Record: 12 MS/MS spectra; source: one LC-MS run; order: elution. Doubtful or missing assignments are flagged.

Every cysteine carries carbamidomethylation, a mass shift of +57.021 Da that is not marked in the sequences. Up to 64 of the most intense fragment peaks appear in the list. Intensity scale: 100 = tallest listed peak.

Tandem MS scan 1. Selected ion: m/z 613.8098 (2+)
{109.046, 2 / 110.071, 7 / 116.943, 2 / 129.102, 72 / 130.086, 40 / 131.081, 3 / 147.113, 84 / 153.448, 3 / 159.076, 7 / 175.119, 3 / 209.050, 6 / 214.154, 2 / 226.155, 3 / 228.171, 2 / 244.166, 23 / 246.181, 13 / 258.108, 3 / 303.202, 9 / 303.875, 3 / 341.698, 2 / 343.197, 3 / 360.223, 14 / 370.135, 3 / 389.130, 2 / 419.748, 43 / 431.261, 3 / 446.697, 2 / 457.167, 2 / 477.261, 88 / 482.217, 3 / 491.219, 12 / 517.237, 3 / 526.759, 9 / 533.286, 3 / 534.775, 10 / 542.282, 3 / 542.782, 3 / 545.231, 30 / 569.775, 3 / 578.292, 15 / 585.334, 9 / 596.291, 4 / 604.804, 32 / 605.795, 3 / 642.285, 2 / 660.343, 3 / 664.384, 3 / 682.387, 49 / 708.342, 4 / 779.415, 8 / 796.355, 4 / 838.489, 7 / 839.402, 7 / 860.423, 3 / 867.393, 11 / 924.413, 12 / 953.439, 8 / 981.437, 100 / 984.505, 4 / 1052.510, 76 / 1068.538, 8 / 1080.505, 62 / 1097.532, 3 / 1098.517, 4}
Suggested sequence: ASN[+0.9840]DRPPGAGGVK
Confidence: very strong, 99%
Fragment annotation:
| m/z | ion |
|---|---|
| 129.102 | y1-H2O |
| 130.086 | y1-NH3 |
| 131.081 | a2 |
| 147.113 | y1 |
| 159.076 | b2 |
| 228.171 | y2-H2O |
| 246.181 | y2 |
| 303.202 | y3 |
| 341.698 | y8++ |
| 343.197 | y4-NH3 |
| 360.223 | y4 |
| 389.130 | b4 |
| 419.748 | y9++ |
| 431.261 | y5 |
| 477.261 | y10++ |
| 482.217 | b11-H2O++ |
| 491.219 | b11++ |
| 517.237 | a5 |
| 534.775 | y11++ |
| 545.231 | b5 |
| 569.775 | y12-NH3++ |
| 578.292 | y12++ |
| 585.334 | y7 |
| 604.804 | parent-H2O++ |
| 642.285 | b6 |
| 682.387 | y8 |
| 796.355 | b8 |
| 838.489 | y9 |
| 839.402 | a9 |
| 867.393 | b9 |
| 924.413 | b10 |
| 953.439 | a11 |
| 981.437 | b11 |
| 1052.510 | a12 |
| 1068.538 | y11 |
| 1080.505 | b12 |

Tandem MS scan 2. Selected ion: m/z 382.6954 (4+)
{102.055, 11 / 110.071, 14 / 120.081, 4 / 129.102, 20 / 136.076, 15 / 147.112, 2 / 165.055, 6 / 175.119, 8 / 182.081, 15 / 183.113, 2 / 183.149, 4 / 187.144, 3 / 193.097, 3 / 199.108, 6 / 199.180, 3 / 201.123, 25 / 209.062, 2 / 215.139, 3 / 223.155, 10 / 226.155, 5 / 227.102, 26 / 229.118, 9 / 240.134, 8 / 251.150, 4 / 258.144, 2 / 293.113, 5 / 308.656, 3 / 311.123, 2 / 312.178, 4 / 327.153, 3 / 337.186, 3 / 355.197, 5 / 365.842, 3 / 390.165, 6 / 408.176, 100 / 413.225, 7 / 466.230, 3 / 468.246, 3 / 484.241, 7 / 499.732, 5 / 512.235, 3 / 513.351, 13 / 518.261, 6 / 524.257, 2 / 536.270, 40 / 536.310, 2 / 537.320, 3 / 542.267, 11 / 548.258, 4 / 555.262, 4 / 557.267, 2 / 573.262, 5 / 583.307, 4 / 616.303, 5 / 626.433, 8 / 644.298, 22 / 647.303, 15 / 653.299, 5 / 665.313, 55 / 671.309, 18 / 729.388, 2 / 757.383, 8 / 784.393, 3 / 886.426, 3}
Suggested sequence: VSEREAALEETHR picked at isotope +1
Confidence: strong, 90%
Fragment annotation:
| m/z | ion |
|---|---|
| 102.055 | Imm-E |
| 110.071 | Imm-H |
| 175.119 | y1 |
| 312.178 | y2 |
| 327.153 | y5-H2O++ |
| 413.225 | y3 |
| 484.241 | b9-H2O++ |
| 524.257 | y4-H2O |
| 542.267 | y4 |
| 653.299 | y5-H2O |
| 671.309 | y5 |
| 784.393 | y6 |

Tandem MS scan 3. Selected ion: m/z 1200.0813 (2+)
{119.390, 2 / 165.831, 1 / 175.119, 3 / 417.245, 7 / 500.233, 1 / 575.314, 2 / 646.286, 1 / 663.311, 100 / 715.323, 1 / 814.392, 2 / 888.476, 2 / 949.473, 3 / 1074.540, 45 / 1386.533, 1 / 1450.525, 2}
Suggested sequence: AQHELEEAEERADIAESQVNK picked at isotope +3
Confidence: weak, 55%
Fragment annotation:
| m/z | ion |
|---|---|
| 575.314 | y5 |
| 888.476 | y8 |
| 1074.540 | y10 |

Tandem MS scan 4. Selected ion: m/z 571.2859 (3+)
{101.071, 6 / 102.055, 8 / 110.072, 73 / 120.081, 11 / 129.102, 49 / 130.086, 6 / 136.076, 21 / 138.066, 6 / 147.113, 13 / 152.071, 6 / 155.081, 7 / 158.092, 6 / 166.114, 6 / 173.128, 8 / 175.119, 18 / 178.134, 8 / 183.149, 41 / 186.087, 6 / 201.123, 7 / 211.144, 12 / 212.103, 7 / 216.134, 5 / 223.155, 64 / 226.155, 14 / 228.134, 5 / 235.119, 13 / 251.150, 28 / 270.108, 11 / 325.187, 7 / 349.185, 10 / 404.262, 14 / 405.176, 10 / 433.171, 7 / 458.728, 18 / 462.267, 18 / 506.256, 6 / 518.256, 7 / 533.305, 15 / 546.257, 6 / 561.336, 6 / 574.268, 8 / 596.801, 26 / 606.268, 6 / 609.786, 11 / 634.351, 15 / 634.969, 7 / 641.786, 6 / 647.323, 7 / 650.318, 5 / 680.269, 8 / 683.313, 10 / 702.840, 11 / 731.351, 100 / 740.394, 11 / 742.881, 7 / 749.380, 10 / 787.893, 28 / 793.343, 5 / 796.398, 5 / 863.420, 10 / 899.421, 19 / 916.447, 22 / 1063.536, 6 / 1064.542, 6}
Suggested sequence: HIGPDYIPTEEERR
Confidence: very strong, 99%
Fragment annotation:
| m/z | ion |
|---|---|
| 102.055 | Imm-E |
| 110.072 | Imm-H |
| 136.076 | Imm-Y |
| 155.081 | internal-GP |
| 158.092 | y1-NH3 |
| 166.114 | y2++ |
| 175.119 | y1 |
| 183.149 | internal-IP-CO |
| 211.144 | internal-IP |
| 223.155 | a2 |
| 251.150 | b2 |
| 270.108 | internal-GPD |
| 433.171 | internal-GPDY |
| 458.728 | y7++ |
| 596.801 | y9++ |
| 683.313 | b6 |
| 702.840 | y11++ |
| 731.351 | y12++ |
| 787.893 | y13++ |
| 796.398 | b7 |
| 899.421 | y7-NH3 |
| 916.447 | y7 |

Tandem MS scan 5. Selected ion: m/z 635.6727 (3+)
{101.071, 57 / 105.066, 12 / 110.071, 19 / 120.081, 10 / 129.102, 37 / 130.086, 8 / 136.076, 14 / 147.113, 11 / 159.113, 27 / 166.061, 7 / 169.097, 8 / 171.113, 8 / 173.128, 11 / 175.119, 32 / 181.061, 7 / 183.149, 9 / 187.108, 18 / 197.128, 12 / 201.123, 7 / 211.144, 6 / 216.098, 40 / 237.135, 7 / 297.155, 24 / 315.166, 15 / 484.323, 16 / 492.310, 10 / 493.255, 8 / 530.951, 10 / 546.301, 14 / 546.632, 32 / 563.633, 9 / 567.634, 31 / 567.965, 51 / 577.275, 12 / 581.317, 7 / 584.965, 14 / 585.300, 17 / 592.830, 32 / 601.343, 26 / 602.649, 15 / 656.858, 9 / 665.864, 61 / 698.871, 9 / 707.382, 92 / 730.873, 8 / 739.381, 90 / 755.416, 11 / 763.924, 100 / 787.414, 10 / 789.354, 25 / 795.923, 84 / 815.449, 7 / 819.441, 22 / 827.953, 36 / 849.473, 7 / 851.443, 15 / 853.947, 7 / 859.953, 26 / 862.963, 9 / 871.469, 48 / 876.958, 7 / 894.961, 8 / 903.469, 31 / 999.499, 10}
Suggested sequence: VSQLM[+15.9949]EW[+31.9898]TNKRPVIR
Confidence: strong, 90%
Fragment annotation:
| m/z | ion |
|---|---|
| 101.071 | Imm-Q |
| 159.113 | a2 |
| 169.097 | b2-H2O |
| 175.119 | y1 |
| 187.108 | b2 |
| 297.155 | b3-H2O |
| 315.166 | b3 |
| 484.323 | y4 |
| 492.310 | y8++ |
| 530.951 | y12+++ |
| 592.830 | y9-NH3++ |
| 601.343 | y9++ |
| 602.649 | y14+++ |
| 656.858 | y10-H2O++ |
| 665.864 | y10++ |
| 707.382 | y11-CH4SO++ |
| 730.873 | y11-NH3++ |
| 739.381 | y11++ |
| 763.924 | y12-CH4SO++ |
| 787.414 | y12-NH3++ |
| 795.923 | y12++ |
| 827.953 | y13-CH4SO++ |
| 851.443 | y13-NH3++ |
| 859.953 | y13++ |
| 871.469 | y14-CH4SO++ |
| 894.961 | y14-NH3++ |
| 903.469 | y14++ |

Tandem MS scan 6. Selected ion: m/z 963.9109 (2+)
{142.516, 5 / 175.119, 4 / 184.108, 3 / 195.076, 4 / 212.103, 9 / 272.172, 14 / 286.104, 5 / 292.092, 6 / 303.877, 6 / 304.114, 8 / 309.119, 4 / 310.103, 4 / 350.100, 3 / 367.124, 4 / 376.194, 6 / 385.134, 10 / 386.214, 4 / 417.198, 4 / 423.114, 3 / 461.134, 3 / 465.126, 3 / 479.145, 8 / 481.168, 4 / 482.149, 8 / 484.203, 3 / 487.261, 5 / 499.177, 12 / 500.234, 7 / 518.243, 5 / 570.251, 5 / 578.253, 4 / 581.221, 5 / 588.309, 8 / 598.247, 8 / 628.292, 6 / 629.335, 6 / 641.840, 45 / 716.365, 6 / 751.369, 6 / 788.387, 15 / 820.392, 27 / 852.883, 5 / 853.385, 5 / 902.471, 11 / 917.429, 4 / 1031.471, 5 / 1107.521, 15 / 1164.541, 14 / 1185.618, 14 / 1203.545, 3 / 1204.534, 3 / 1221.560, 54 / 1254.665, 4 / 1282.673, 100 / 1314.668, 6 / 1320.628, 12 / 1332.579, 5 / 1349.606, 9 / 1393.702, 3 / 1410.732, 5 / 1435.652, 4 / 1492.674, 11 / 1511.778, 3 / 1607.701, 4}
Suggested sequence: DSM[+15.9949]EVQW[+3.9949]NEPISDGGSR
Confidence: strong, 90%
Fragment annotation:
| m/z | ion |
|---|---|
| 175.119 | y1 |
| 286.104 | b3-CH4SO |
| 350.100 | b3 |
| 376.194 | y4 |
| 461.134 | b4-H2O |
| 479.145 | b4 |
| 578.253 | y6 |
| 788.387 | y8 |
| 917.429 | y9 |
| 1031.471 | y10 |
| 1203.545 | y11-H2O |
| 1204.534 | y11-NH3 |
| 1221.560 | y11 |
| 1332.579 | y12-NH3 |
| 1349.606 | y12 |

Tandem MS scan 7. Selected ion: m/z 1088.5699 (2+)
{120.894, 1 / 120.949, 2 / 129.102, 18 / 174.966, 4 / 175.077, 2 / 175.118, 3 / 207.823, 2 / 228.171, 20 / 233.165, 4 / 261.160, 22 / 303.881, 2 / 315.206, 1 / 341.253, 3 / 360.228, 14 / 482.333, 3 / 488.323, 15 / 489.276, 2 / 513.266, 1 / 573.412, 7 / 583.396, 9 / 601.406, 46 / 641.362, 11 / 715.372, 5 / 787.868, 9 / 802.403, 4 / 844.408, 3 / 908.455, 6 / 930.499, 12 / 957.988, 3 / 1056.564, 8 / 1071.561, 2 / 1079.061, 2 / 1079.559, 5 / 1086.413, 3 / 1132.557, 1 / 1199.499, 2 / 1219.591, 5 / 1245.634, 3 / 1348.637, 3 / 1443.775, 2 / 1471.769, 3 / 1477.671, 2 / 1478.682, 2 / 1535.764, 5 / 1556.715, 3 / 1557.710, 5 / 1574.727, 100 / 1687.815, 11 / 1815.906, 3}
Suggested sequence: FLVKIPEESSDKSPETVNR picked at isotope +1
Confidence: very strong, 99%
Fragment annotation:
| m/z | ion |
|---|---|
| 175.118 | y1 |
| 228.171 | internal-VK |
| 233.165 | a2 |
| 261.160 | b2 |
| 341.253 | internal-LVK |
| 360.228 | b3 |
| 488.323 | b4 |
| 489.276 | y4 |
| 573.412 | a5 |
| 583.396 | b5-H2O |
| 601.406 | b5 |
| 715.372 | y6 |
| 787.868 | y14++ |
| 802.403 | y7 |
| 844.408 | y15++ |
| 908.455 | y16++ |
| 930.499 | y8 |
| 957.988 | y17++ |
| 1079.061 | parent-H2O++ |
| 1079.559 | parent-NH3++ |
| 1132.557 | y10 |
| 1219.591 | y11 |
| 1245.634 | b11 |
| 1348.637 | y12 |
| 1477.671 | y13 |
| 1478.682 | y13 M+1 |
| 1556.715 | y14-H2O |
| 1557.710 | y14-NH3 |
| 1574.727 | y14 |
| 1687.815 | y15 |
| 1815.906 | y16 |

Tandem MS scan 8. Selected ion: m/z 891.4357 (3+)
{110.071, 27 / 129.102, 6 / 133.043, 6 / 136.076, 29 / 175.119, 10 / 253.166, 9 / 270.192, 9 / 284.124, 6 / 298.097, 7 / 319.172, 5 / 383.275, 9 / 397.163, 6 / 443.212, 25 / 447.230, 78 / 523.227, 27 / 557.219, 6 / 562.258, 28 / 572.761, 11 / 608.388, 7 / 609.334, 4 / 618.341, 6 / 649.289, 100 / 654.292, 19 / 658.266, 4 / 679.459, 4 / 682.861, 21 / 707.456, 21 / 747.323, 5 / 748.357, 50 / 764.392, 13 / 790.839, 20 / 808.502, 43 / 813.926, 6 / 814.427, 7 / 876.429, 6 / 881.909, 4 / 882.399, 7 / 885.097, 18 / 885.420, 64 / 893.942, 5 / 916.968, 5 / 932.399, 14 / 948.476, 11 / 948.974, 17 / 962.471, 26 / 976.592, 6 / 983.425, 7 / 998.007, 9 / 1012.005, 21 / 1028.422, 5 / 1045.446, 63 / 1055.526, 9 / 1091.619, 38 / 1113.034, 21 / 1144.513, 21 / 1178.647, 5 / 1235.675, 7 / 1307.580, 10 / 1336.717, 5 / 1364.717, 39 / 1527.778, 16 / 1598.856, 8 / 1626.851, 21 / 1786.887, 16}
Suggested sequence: LRIPQVTPADSGEYVCHVSN[+0.9840]GAGSR picked at isotope +1
Confidence: strong, 90%
Fragment annotation:
| m/z | ion |
|---|---|
| 110.071 | Imm-H |
| 133.043 | Imm-C(cam) |
| 136.076 | Imm-Y |
| 175.119 | y1 |
| 253.166 | b2-NH3 |
| 270.192 | b2 |
| 284.124 | internal-PAD |
| 298.097 | internal-CH |
| 319.172 | y3 |
| 383.275 | b3 |
| 397.163 | internal-VCH |
| 443.212 | y9++ |
| 447.230 | y5 |
| 523.227 | y10++ |
| 557.219 | internal-PADSGE |
| 562.258 | y6 |
| 572.761 | y11++ |
| 608.388 | b5 |
| 609.334 | b12-H2O++ |
| 618.341 | b12++ |
| 649.289 | y7 |
| 654.292 | y12++ |
| 679.459 | a6 |
| 682.861 | b13++ |
| 707.456 | b6 |
| 747.323 | y14++ |
| 748.357 | y8 |
| 764.392 | b14++ |
| 790.839 | y15++ |
| 808.502 | b7 |
| 813.926 | b15++ |
| 814.427 | b15++ M+1 |
| 885.097 | parent-H2O+++ |
| 885.420 | y9 |
| 893.942 | b16++ |
| 932.399 | y18++ |
| 962.471 | b17++ |
| 976.592 | b9 |
| 1012.005 | b18++ |
| 1028.422 | y10-NH3 |
| 1045.446 | y10 |
| 1055.526 | b19++ |
| 1091.619 | b10 |
| 1113.034 | b20++ |
| 1144.513 | y11 |
| 1178.647 | b11 |
| 1235.675 | b12 |
| 1307.580 | y12 |
| 1336.717 | a13 |
| 1364.717 | b13 |
| 1527.778 | b14 |
| 1598.856 | a15 |
| 1626.851 | b15 |
| 1786.887 | b16 |

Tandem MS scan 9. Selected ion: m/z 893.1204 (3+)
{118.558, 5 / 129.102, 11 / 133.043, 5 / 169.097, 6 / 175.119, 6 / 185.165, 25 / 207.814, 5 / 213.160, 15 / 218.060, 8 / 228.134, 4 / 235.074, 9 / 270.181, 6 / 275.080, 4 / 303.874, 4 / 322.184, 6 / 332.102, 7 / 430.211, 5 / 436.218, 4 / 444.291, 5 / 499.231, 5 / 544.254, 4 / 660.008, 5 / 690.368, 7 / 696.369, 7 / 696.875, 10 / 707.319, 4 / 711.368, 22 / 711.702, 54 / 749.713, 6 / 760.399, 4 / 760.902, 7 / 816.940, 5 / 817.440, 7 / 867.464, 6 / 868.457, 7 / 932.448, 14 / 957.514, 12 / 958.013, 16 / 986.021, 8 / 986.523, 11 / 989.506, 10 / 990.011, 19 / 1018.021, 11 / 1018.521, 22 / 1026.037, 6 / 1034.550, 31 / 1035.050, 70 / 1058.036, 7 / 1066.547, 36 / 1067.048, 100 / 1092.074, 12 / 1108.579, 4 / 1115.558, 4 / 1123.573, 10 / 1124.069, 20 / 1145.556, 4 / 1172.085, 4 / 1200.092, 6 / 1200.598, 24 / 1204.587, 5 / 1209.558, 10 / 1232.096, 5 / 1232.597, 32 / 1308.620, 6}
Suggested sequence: VLGCNPGPM[+15.9949]TLQGTNTYLVGTGPRR picked at isotope +2
Confidence: strong, 95%
Fragment annotation:
| m/z | ion |
|---|---|
| 133.043 | Imm-C(cam) |
| 175.119 | y1 |
| 185.165 | a2 |
| 213.160 | b2 |
| 270.181 | b3 |
| 322.184 | y6++ |
| 332.102 | internal-GCN |
| 430.211 | b4 |
| 544.254 | b5 |
| 696.369 | y13++ |
| 696.875 | y13++ M+1 |
| 760.399 | y14++ |
| 760.902 | y14++ M+1 |
| 816.940 | y15++ |
| 817.440 | y15++ M+1 |
| 867.464 | y16++ |
| 957.514 | y18-CH4SO++ |
| 958.013 | y18-CH4SO++ M+1 |
| 986.021 | y19-CH4SO++ |
| 986.523 | y19-CH4SO++ M+1 |
| 989.506 | y18++ |
| 990.011 | y18++ M+1 |
| 1018.021 | y19++ |
| 1018.521 | y19++ M+1 |
| 1034.550 | y20-CH4SO++ |
| 1035.050 | y20-CH4SO++ M+1 |
| 1058.036 | y20-NH3++ |
| 1066.547 | y20++ |
| 1067.048 | y20++ M+1 |
| 1123.573 | y21++ |
| 1124.069 | y21++ M+1 |
| 1200.092 | y23-CH4SO++ |
| 1200.598 | y23-CH4SO++ M+1 |
| 1232.096 | y23++ |
| 1232.597 | y23++ M+1 |

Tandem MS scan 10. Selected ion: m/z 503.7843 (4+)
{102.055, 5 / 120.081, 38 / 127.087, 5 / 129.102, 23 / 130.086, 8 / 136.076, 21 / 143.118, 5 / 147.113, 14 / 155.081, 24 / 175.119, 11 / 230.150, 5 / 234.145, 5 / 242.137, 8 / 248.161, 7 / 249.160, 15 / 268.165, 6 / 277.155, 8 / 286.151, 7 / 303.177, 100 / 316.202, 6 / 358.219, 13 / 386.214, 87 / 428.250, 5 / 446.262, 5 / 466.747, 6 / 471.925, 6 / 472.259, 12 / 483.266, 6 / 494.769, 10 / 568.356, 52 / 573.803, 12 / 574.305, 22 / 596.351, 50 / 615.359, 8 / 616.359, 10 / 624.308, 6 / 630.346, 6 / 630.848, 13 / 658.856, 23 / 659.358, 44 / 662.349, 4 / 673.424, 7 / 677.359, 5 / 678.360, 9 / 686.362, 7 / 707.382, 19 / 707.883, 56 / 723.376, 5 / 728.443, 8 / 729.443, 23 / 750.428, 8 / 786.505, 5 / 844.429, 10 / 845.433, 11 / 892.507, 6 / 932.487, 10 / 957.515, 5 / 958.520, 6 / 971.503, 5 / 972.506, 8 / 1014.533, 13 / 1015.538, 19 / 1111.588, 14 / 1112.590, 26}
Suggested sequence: RASAPLPGLSAPGRLFDQR picked at isotope +3
Confidence: very strong, 99%
Fragment annotation:
| m/z | ion |
|---|---|
| 120.081 | Imm-F |
| 127.087 | internal-PG-CO |
| 155.081 | internal-PG |
| 175.119 | y1 |
| 242.137 | b5++ |
| 268.165 | internal-LPG |
| 286.151 | y2-NH3 |
| 303.177 | y2 |
| 358.219 | a4 |
| 386.214 | b4 |
| 471.925 | y13+++ |
| 472.259 | y13+++ M+1 |
| 483.266 | b5 |
| 494.769 | y8++ |
| 568.356 | a6 |
| 573.803 | y10++ |
| 574.305 | y10++ M+1 |
| 596.351 | b6 |
| 630.346 | y11++ |
| 630.848 | y11++ M+1 |
| 658.856 | y12++ |
| 659.358 | y12++ M+1 |
| 678.360 | y5 |
| 686.362 | internal-PGRLFD |
| 707.382 | y13++ |
| 707.883 | y13++ M+1 |
| 750.428 | b8 |
| 971.503 | y8-NH3 |
| 972.506 | y8-NH3 M+1 |

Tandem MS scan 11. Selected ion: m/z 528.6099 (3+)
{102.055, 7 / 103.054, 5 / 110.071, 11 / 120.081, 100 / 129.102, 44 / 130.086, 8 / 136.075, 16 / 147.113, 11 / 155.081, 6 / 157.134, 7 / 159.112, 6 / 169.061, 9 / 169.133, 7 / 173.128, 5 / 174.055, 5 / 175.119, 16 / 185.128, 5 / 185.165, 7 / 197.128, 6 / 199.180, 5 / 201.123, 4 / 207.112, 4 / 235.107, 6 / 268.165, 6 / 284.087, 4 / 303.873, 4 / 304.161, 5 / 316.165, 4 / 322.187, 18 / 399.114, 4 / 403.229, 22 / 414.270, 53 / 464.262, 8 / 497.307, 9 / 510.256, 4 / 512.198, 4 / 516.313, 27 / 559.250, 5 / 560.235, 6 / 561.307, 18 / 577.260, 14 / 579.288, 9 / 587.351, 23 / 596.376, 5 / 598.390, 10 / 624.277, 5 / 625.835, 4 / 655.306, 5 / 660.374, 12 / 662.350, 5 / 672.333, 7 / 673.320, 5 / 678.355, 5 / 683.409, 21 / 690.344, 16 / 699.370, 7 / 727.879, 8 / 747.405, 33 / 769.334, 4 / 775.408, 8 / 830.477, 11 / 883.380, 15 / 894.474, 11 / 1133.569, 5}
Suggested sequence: W[+31.9898]KETLFSVM[+15.9949]PGLK
Confidence: moderate, 70%
Fragment annotation:
| m/z | ion |
|---|---|
| 102.055 | Imm-E |
| 120.081 | Imm-F |
| 129.102 | y1-H2O |
| 130.086 | y1-NH3 |
| 147.113 | y1 |
| 155.081 | internal-PG |
| 159.112 | y3++ |
| 207.112 | internal-FS-CO |
| 235.107 | internal-FS |
| 268.165 | internal-PGL |
| 414.270 | y4 |
| 497.307 | y5-CH4SO |
| 559.250 | b4-H2O |
| 560.235 | b4-NH3 |
| 561.307 | y5 |
| 577.260 | b4 |
| 596.376 | y6-CH4SO |
| 660.374 | y6 |
| 662.350 | a5 |
| 672.333 | b5-H2O |
| 673.320 | b5-NH3 |
| 683.409 | y7-CH4SO |
| 690.344 | b5 |
| 747.405 | y7 |
| 830.477 | y8-CH4SO |
| 894.474 | y8 |

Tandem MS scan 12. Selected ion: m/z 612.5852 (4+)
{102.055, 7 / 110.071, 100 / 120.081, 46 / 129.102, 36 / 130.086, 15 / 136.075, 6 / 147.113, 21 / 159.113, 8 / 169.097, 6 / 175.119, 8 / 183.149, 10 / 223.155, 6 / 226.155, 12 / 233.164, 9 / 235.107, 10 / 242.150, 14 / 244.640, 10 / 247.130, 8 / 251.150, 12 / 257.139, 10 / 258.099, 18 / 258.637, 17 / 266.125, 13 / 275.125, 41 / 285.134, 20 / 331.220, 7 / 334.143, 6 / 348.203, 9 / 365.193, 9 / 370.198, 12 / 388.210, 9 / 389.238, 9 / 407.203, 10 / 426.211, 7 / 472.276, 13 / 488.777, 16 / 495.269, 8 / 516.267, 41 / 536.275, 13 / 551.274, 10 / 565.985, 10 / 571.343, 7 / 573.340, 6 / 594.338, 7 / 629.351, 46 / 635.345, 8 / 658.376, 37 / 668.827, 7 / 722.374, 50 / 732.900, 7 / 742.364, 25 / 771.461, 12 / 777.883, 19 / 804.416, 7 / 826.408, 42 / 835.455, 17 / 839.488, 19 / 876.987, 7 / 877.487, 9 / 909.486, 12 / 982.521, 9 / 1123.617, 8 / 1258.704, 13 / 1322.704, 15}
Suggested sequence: HHLQIPIHFPKDFLSVM[+15.9949]LEK picked at isotope +2
Confidence: very strong, 99%
Fragment annotation:
| m/z | ion |
|---|---|
| 102.055 | Imm-E |
| 110.071 | Imm-H |
| 120.081 | Imm-F |
| 129.102 | y1-H2O |
| 130.086 | y1-NH3 |
| 147.113 | y1 |
| 223.155 | internal-HL-CO |
| 226.155 | internal-PK |
| 242.150 | internal-LQ |
| 247.130 | a2 |
| 251.150 | internal-HL |
| 257.139 | internal-HF-CO |
| 258.637 | b4++ |
| 275.125 | b2 |
| 285.134 | internal-HF |
| 334.143 | internal-SVM[+15.9949] |
| 348.203 | internal-PIH |
| 370.198 | b3-H2O |
| 388.210 | b3 |
| 389.238 | y3 |
| 472.276 | y4-CH4SO |
| 488.777 | b8++ |
| 495.269 | internal-PIHF |
| 516.267 | b4 |
| 536.275 | y4 |
| 571.343 | y5-CH4SO |
| 629.351 | b5 |
| 635.345 | y5 |
| 658.376 | y6-CH4SO |
| 722.374 | y6 |
| 771.461 | y7-CH4SO |
| 835.455 | y7 |
| 839.488 | b7 |
| 982.521 | y8 |
| 1123.617 | b9 |
| 1258.704 | y11-CH4SO |
| 1322.704 | y11 |

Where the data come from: Biological source: Homo sapiens. The proteins were cleaved with trypsin. Fragment spectra were generated by HCD and measured on Q Exactive.